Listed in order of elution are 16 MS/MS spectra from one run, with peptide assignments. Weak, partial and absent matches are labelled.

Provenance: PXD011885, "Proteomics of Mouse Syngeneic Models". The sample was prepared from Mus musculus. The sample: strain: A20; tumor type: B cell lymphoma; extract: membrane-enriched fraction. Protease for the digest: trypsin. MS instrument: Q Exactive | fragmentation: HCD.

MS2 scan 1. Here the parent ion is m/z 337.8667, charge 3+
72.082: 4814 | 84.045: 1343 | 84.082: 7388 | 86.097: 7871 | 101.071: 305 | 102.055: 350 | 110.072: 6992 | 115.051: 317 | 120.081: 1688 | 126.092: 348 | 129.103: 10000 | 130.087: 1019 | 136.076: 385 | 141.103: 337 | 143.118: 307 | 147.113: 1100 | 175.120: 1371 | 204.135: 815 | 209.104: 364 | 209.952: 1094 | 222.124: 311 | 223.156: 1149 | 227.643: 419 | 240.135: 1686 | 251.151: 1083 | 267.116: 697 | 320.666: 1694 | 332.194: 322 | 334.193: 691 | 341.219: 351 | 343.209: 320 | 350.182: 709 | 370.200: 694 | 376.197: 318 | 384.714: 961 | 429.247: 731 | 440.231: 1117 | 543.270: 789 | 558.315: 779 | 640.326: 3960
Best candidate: HLHAVHIGK - probable
Backbone bonds with an ion: 4 of 8 | From protein: Sortilin-related receptor (Sorl1, O88307) | Residues: 1938-1946 | Protein's organism: Mus musculus | Order taken from the database: H1-L2, H3-V5, H6-I7
Peak labels: 147.113 (y1 +K) | 204.135 (y2 +G) | 227.643 (y4^2 +HI) | 251.151 (b2 +HL) | 558.315 (b5 +HAV) | 129.103 (y1-18) | 130.087 (y1-17) | 370.200 (b3-18) | 223.156 (a2) | 332.194 (p-17^3) | 209.104 (internal-HA) | 72.082 (Imm-V) | 84.082 (Imm-K-17) | 86.097 (Imm-L/I) | 110.072 (Imm-H)

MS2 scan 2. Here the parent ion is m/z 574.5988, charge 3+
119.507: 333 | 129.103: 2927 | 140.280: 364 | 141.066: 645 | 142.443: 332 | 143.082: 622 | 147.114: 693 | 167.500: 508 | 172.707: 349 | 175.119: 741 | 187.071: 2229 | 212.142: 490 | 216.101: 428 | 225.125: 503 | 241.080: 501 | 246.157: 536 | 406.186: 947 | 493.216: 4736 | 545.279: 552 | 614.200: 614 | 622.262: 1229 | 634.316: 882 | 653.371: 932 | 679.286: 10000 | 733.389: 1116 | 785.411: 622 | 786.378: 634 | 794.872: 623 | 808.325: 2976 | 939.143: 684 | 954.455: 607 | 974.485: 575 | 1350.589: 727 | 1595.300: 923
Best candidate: AATKPTTNEEGESC[+57.0215]AR - secure
Backbone bonds with an ion: 9 of 15 | From protein: Aprataxin and PNK-like factor (Aplf, Q9D842) | Residues: 310-325 | Protein's organism: Mus musculus | Order taken from the database: T3-N8
Peak labels: 175.119 (y1 +R) | 246.157 (y2 +A) | 406.186 (y3 +C[+57.0215]) | 493.216 (y4 +S) | 622.262 (y5 +E) | 679.286 (y6 +G) | 808.325 (y7 +E) | 143.082 (b2 +AA) | 785.411 (b8) | 653.371 (b7-18) | 187.071 (internal-EG)

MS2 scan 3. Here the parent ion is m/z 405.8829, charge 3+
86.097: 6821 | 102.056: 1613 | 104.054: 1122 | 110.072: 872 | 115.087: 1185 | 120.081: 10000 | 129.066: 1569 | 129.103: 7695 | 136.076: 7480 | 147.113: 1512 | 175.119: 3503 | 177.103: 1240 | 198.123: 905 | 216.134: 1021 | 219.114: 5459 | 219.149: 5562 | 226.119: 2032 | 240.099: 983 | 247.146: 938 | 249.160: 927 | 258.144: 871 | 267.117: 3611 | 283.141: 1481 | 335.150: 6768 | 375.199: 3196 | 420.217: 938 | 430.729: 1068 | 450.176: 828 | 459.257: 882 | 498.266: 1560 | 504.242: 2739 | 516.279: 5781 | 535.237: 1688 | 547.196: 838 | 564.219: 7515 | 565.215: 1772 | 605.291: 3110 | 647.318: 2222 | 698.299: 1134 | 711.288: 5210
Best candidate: SKPQGLTEAER - secure
Backbone bonds with an ion: 6 of 10 | From protein: Nuclear factor NF-kappa-B p100 subunit (Nfkb2, Q9WTK5) | Residues: 161-171 | Protein's organism: Mus musculus | Order taken from the database: S1-K2, P3-G5, A9-E10
Peak labels: 175.119 (y1 +R) | 375.199 (y3 +AE) | 504.242 (y4 +E) | 605.291 (y5 +T) | 216.134 (b2 +SK) | 498.266 (b5 +PQG) | 198.123 (b2-18) | 86.097 (Imm-L/I) | 102.056 (Imm-E)

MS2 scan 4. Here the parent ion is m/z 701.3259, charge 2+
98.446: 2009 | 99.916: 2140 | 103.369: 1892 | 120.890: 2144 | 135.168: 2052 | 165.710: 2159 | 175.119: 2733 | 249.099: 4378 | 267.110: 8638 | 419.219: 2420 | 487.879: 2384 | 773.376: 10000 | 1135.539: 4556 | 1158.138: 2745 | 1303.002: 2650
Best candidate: EHSFQPEQNTGK - probable
Backbone bonds with an ion: 3 of 11 | From protein: WD repeat-containing protein 18 (Wdr18, Q4VBE8) | Residues: 252-263 | Protein's organism: Mus musculus | Order taken from the database: E1-H2, S3-Q5, P6-Q8, N9-K12
Peak labels: 419.219 (y4) | 773.376 (y7 +PEQ) | 1135.539 (y10 +SFQ) | 267.110 (b2 +EH) | 249.099 (b2-18)

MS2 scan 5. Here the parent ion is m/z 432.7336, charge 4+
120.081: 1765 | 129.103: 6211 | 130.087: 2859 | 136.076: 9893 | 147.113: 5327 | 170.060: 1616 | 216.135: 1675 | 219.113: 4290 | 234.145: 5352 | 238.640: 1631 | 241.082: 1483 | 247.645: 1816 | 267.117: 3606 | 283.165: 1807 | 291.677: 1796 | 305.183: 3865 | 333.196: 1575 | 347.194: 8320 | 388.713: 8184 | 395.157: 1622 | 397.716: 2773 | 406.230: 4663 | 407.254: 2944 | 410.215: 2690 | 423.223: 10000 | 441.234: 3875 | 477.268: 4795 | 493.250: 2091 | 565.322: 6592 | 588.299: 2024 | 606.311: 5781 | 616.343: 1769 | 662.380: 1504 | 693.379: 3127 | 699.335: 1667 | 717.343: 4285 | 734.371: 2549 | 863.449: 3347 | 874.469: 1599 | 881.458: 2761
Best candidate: RLHSAQTSIQEATASK - secure
Backbone bonds with an ion: 13 of 15 | From protein: Nuclear pore membrane glycoprotein 210 (Nup210, Q9QY81) | Residues: 1561-1576 | Protein's organism: Mus musculus | Order taken from the database: R1-H3
Peak labels: 147.113 (y1 +K) | 234.145 (y2 +S) | 305.183 (y3 +A) | 406.230 (y4 +T) | 477.268 (y5 +A) | 606.311 (y6 +E) | 734.371 (y7 +Q) | 407.254 (b3 +RLH) | 247.645 (b4^2 +S) | 565.322 (b5 +A) | 283.165 (b5^2) | 693.379 (b6 +Q) | 347.194 (b6^2) | 397.716 (b7^2 +T) | 881.458 (b8 +S) | 441.234 (b8^2) | 129.103 (y1-18) | 130.087 (y1-17) | 216.135 (y2-18) | 588.299 (y6-18) | 717.343 (y7-17) | 238.640 (b4-18^2) | 388.713 (b7-18^2) | 863.449 (b8-18)

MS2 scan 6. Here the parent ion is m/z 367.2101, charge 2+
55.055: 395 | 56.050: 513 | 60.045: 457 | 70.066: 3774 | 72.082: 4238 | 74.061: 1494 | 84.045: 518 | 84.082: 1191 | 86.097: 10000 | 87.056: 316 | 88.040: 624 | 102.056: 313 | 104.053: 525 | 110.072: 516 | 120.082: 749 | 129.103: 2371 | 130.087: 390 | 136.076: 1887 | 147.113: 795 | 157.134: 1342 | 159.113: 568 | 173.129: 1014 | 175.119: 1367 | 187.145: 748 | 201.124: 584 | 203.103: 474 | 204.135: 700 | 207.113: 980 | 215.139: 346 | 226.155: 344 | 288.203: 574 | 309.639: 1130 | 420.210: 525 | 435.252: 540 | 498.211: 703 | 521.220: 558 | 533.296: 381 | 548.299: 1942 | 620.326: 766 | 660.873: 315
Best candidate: LSLSEGK - secure
Backbone bonds with an ion: 5 of 6 | From protein: Cytokine-like nuclear factor N-PAC (Glyr1, Q922P9) | Residues: 129-135 | Protein's organism: Mus musculus | Order taken from the database: S4-E5
Peak labels: 147.113 (y1 +K) | 204.135 (y2 +G) | 420.210 (y4 +SE) | 533.296 (y5 +L) | 620.326 (y6 +S) | 201.124 (b2 +LS) | 129.103 (y1-18) | 130.087 (y1-17) | 173.129 (a2) | 60.045 (Imm-S) | 84.045 (Imm-E-18) | 84.082 (Imm-K-17) | 86.097 (Imm-L/I) | 102.056 (Imm-E)

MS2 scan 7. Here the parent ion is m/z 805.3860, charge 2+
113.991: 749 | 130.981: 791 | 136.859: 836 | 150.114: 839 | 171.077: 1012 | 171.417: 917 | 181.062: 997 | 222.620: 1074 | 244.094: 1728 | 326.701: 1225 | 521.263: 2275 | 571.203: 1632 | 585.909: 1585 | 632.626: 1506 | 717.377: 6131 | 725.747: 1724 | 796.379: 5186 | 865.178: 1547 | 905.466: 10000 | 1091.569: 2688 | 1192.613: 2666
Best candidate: QDSSTSVTSPVETSGK - probable
Backbone bonds with an ion: 6 of 15 | From protein: NK-tumor recognition protein (Nktr, P30415) | Residues: 1187-1202 | Protein's organism: Mus musculus | Order taken from the database: Q1-D2, S6-V7, T8-S9, P10-V11, E12-K16
Peak labels: 521.263 (y5) | 717.377 (y7 +PV) | 905.466 (y9 +TS) | 1091.569 (y11 +SV) | 1192.613 (y12 +T) | 244.094 (b2 +QD) | 796.379 (p-18^2)

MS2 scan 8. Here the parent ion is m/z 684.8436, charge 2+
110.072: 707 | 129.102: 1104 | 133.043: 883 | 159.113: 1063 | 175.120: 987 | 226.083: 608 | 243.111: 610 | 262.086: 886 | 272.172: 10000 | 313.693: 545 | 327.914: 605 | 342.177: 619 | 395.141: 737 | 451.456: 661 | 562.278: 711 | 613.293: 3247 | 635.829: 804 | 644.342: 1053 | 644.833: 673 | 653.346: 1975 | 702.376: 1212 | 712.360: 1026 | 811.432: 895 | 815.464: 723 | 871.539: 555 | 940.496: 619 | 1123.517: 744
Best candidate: SVENQVVPEDPR - probable
Backbone bonds with an ion: 5 of 11 | Order taken from the database: S1-Q5, P8-D10
Peak labels: 175.120 (y1 +R) | 272.172 (y2 +P) | 613.293 (y5 +PED) | 712.360 (y6 +V) | 811.432 (y7 +V) | 159.113 (a2) | 243.111 (internal-NQ) | 342.177 (internal-NQV)

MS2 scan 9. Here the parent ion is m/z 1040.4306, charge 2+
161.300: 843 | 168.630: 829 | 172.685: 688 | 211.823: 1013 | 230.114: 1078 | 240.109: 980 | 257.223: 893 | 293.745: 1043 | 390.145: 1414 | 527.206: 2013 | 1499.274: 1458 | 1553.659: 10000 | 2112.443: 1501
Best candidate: TQC[+57.0215]HPC[+57.0215]DSGEFSAQWNR - uncertain
Peak labels: 1553.659 (y13) | 230.114 (b2 +TQ) | 390.145 (b3 +C[+57.0215]) | 527.206 (b4 +H)

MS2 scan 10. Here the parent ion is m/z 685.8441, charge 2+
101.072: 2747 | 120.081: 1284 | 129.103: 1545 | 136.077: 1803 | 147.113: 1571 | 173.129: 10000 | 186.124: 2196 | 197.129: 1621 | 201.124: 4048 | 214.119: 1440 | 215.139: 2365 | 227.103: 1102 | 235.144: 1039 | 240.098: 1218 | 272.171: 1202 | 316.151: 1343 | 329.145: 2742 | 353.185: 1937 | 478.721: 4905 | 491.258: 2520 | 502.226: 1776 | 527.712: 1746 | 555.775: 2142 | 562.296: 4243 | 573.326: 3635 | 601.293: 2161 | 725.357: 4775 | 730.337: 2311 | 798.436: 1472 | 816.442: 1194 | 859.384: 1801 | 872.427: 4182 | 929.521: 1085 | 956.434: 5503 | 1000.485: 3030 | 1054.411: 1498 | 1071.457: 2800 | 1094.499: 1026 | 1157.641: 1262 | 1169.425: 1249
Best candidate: ELQQFYATQSR - secure
Backbone bonds with an ion: 5 of 10 | From protein: Interferon regulatory factor 8 (Irf8, P23611) | Residues: 328-338 | Protein's organism: Mus musculus | Order taken from the database: E1-Q3, T8-R11
Peak labels: 491.258 (y4) | 562.296 (y5 +A) | 725.357 (y6 +Y) | 872.427 (y7 +F) | 1000.485 (y8 +Q) | 555.775 (y9-18^2) | 353.185 (b3-18) | 215.139 (a2) | 101.072 (Imm-Q) | 120.081 (Imm-F) | 136.077 (Imm-Y)
Likely also present: NVDILKDPETVK (2+), giving 147.113 (y1) | 214.119 (b2) | 329.145 (b3) | 573.326 (y5) | 798.436 (b7) | 816.442 (y7) | 1157.641 (y10)

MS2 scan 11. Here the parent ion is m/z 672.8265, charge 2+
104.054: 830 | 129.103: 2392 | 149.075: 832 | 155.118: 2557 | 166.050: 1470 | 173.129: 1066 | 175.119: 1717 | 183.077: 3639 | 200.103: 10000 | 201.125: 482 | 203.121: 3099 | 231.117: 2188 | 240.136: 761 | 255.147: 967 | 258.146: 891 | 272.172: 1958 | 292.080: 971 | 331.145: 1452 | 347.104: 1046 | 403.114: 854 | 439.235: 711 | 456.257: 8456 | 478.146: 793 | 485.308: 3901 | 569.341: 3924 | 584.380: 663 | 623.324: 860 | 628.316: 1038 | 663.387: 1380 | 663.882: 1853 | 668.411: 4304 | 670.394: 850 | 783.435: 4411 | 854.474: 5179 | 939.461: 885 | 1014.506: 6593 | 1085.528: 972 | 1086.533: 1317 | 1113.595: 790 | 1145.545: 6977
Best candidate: AQMC[+57.0215]ADVLPSPR - secure
Backbone bonds with an ion: 9 of 11 | From protein: DNA topoisomerase 2-alpha (Top2a, Q01320) | Residues: 1202-1213 | Protein's organism: Mus musculus | Order taken from the database: A1-Q2, P9-S10
Peak labels: 175.119 (y1 +R) | 272.172 (y2 +P) | 456.257 (y4 +PS) | 569.341 (y5 +L) | 668.411 (y6 +V) | 783.435 (y7 +D) | 854.474 (y8 +A) | 1014.506 (y9 +C[+57.0215]) | 1145.545 (y10 +M) | 200.103 (b2 +AQ) | 331.145 (b3 +M) | 255.147 (y2-17) | 439.235 (y4-17) | 183.077 (b2-17) | 292.080 (internal-MC[+57.0215]) | 347.104 (internal-C[+57.0215]AD) | 478.146 (internal-MC[+57.0215]AD) | 104.054 (Imm-M)

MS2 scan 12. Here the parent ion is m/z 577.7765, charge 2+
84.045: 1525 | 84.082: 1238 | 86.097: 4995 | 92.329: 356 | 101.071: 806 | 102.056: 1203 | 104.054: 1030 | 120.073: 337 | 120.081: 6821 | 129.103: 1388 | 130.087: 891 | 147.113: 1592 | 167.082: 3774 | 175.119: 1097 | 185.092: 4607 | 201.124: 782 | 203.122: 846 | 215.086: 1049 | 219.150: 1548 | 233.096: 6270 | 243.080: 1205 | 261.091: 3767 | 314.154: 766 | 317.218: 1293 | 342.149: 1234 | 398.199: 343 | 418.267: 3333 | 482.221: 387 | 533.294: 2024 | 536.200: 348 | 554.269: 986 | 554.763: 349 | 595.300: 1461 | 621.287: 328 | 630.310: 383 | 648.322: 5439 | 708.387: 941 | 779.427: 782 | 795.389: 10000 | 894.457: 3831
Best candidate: EMVFDDTGLK - secure
Backbone bonds with an ion: 7 of 9 | From protein: Tyrosine-protein phosphatase non-receptor type 1 (Ptpn1, P35821) | Residues: 132-141 | Protein's organism: Mus musculus | Order taken from the database: E1-M2, G8-L9
Peak labels: 147.113 (y1 +K) | 317.218 (y3 +GL) | 418.267 (y4 +T) | 533.294 (y5 +D) | 648.322 (y6 +D) | 795.389 (y7 +F) | 398.199 (y7^2) | 894.457 (y8 +V) | 261.091 (b2 +EM) | 129.103 (y1-18) | 130.087 (y1-17) | 630.310 (y6-18) | 243.080 (b2-18) | 342.149 (b3-18) | 102.056 (a1) | 233.096 (a2) | 84.045 (Imm-E-18) | 84.082 (Imm-K-17) | 86.097 (Imm-L/I) | 104.054 (Imm-M) | 120.081 (Imm-F)

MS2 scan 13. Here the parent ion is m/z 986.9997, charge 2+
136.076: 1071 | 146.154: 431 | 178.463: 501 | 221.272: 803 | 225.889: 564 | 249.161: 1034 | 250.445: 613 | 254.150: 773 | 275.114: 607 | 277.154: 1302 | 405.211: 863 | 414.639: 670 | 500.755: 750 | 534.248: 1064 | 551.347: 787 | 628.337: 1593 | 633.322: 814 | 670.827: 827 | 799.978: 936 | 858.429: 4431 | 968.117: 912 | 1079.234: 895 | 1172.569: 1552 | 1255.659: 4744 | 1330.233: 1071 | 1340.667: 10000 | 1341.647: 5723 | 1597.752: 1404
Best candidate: YLVGAEPAWGAPGTVDVDR - probable
Backbone bonds with an ion: 5 of 18 | From protein: Mitochondrial-processing peptidase subunit alpha (Pmpca, Q9DC61) | Residues: 269-287 | Protein's organism: Mus musculus | Order taken from the database: Y1-L2, G4-E6, P7-A8, W9-A11, P12-R19
Peak labels: 858.429 (y8) | 1172.569 (y11 +WGA) | 1340.667 (y13 +PA) | 670.827 (y13^2) | 1597.752 (y16 +GAE) | 277.154 (b2 +YL) | 633.322 (b6) | 249.161 (a2) | 136.076 (Imm-Y)

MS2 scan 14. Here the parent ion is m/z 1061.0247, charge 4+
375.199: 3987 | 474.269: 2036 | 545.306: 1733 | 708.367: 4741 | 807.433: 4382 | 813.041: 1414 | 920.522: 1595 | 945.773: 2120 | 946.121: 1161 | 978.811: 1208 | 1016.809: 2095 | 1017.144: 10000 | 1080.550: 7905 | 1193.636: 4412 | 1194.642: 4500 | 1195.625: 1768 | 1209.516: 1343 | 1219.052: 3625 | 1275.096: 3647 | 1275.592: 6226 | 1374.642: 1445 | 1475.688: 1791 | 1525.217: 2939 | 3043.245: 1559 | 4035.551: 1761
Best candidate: VPTHIVDYSEAEQSDEQLHQEISQANVIC[+57.0215]IVYAVNNK - probable
Backbone bonds with an ion: 10 of 36 | From protein: Mitochondrial Rho GTPase 1 (Rhot1, Q8BG51) | Residues: 64-100 | Protein's organism: Mus musculus | Order taken from the database: V1-I22, S23-A25, N26-V27, N35-K37
Peak labels: 375.199 (y3 +NNK) | 474.269 (y4 +V) | 545.306 (y5 +A) | 708.367 (y6 +Y) | 807.433 (y7 +V) | 920.522 (y8 +I) | 1080.550 (y9 +C[+57.0215]) | 1193.636 (y10 +I) | 1275.096 (b22^2) | 945.773 (b25^3 +SQA) | 1016.809 (b27^3 +NV) | 1194.642 (y10 isotope) | 1275.592 (b22^2 isotope)

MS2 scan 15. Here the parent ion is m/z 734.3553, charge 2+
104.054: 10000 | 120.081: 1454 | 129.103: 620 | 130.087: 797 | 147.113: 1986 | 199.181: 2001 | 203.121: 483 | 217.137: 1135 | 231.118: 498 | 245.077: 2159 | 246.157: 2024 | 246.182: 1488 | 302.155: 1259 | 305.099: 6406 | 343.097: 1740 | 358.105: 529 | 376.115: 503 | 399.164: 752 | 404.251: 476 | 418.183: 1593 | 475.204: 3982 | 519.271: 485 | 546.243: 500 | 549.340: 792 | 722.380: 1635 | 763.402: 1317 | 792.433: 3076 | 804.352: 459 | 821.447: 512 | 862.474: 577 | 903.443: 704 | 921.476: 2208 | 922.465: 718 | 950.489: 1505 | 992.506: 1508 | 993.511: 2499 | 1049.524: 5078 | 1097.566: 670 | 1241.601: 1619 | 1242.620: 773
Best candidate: EDMVMVLMDGSLK - secure
Backbone bonds with an ion: 8 of 12 | From protein: Mitogen-activated protein kinase kinase kinase kinase 1 (Map4k1, P70218) | Residues: 724-736 | Protein's organism: Mus musculus | Order taken from the database: E1-D2, L7-M8, G10-L12
Peak labels: 147.113 (y1 +K) | 404.251 (y4 +GSL) | 519.271 (y5 +D) | 763.402 (y7 +LM) | 862.474 (y8 +V) | 993.511 (y9 +M) | 245.077 (b2 +ED) | 376.115 (b3 +M) | 129.103 (y1-18) | 130.087 (y1-17) | 358.105 (b3-18) | 104.054 (Imm-M)
Likely also present: LLGSFEVFITDAR (2+), giving 246.157 (y2) | 722.380 (y6) | 821.447 (y7) | 950.489 (y8) | 1097.566 (y9)

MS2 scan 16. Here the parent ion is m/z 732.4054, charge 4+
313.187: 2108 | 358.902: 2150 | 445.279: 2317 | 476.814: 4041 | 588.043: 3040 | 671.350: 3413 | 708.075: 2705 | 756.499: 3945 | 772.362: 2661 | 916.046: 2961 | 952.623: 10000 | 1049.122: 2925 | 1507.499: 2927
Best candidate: VMAQALGIPATEC[+57.0215]EFVGSLPVIVVGQLK - uncertain
Peak labels: 445.279 (y4) | 756.499 (y7 +IVV) | 952.623 (y9 +PV) | 476.814 (y9^2) | 671.350 (b7) | 313.187 (internal-QAL)